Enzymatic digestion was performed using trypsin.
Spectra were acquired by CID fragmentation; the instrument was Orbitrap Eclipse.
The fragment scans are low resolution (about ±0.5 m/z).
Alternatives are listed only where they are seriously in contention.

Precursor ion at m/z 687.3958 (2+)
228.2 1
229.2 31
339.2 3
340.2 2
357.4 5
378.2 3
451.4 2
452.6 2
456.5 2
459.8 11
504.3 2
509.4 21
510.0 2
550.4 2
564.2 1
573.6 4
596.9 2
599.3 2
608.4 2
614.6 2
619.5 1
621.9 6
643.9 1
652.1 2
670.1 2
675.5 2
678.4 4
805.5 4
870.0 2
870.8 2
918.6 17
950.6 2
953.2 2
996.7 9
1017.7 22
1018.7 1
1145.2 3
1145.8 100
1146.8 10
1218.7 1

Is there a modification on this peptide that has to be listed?
Yes, specifically a TMTpro tag on the N-terminus.

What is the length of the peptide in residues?
Residue count: 9.

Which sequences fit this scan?
#1 [TMTpro]-ELEEIVQPI: 99%

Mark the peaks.
229.2 y2, 339.2 y3-18, 357.4 y3, 456.5 y4, 678.4 p-18^2+, 805.5 b4, 918.6 b5, 1017.7 b6, 1018.7 b6 isotope, 1145.8 b7, 1146.8 b7 isotope